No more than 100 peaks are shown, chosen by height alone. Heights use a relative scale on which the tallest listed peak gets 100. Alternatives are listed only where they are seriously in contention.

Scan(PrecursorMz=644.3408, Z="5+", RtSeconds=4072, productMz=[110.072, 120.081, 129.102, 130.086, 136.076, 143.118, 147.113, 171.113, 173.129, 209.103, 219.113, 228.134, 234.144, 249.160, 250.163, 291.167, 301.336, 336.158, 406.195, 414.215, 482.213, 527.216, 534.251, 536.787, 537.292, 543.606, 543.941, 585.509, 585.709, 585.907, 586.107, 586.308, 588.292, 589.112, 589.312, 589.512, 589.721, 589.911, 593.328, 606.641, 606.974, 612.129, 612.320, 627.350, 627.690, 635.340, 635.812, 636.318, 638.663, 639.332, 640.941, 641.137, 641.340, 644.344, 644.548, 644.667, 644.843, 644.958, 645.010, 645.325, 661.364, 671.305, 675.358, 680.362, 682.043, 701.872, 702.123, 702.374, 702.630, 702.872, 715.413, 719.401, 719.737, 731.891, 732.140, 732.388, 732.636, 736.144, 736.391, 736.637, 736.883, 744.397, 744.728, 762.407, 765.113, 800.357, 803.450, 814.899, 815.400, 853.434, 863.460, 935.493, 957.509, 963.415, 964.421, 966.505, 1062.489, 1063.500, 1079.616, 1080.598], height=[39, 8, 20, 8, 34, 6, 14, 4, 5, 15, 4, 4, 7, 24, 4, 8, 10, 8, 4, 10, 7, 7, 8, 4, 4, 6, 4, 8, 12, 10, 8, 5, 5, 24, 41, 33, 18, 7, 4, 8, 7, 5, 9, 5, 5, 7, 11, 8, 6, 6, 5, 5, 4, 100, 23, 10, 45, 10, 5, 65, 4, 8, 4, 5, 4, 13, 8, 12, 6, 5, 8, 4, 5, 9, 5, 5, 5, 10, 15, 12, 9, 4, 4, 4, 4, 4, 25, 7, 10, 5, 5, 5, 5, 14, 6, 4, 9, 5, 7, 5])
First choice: YLHSLNIVHRDIKPENLLVYEHQDGSK (firm)
Chemical formula: C144H225N41O43
Monoisotopic mass: 3216.6680 Da
Matched intensity: 48%
Bonds covered: 15 of 26
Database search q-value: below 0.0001
Taxon: Mus musculus
Neutral mass: 3216.668 Da
Order not fixed by the main ion series: Y1-L2, S4-D11, P14-L17
Peaks accounted for:
  147.113 y1
  234.144 y2
  291.167 y3
  406.195 y4
  534.251 y5
  671.305 y6
  336.158 y6++
  800.357 y7
  963.415 y8
  482.213 y8++
  1062.489 y9
  588.292 y10++
  814.899 y14++
  543.606 y14+++
  586.308 y15+++
  935.493 y16++
  589.112 y25^5
  414.215 b3
  719.401 b18+++
  129.102 y1-H2O
  130.086 y1-NH3
  249.160 a2
  640.941 precursor-NH3^5
  644.344 precursor^5
  110.072 imm H
  136.076 imm Y
  250.163 a2 isotope
  543.941 y14+++ isotope
  589.312 y25^5 isotope
  589.512 y25^5 2nd isotope
  641.137 precursor-NH3^5 isotope
  641.340 precursor-NH3^5 2nd isotope
  644.548 precursor^5 isotope
  719.737 b18+++ isotope
  815.400 y14++ isotope
  964.421 y8 isotope
  1063.500 y9 isotope

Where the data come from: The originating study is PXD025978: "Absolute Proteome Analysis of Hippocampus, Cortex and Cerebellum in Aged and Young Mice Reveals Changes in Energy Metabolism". The sample analysed here came from Mus musculus. Sample conditions: strain: C57BL/10J; extract: SDS lysate, MED FASP LysC and trypsin digest. Proteolysis: trypsin. Peptides were fragmented with HCD and the spectra were recorded on Q Exactive HF.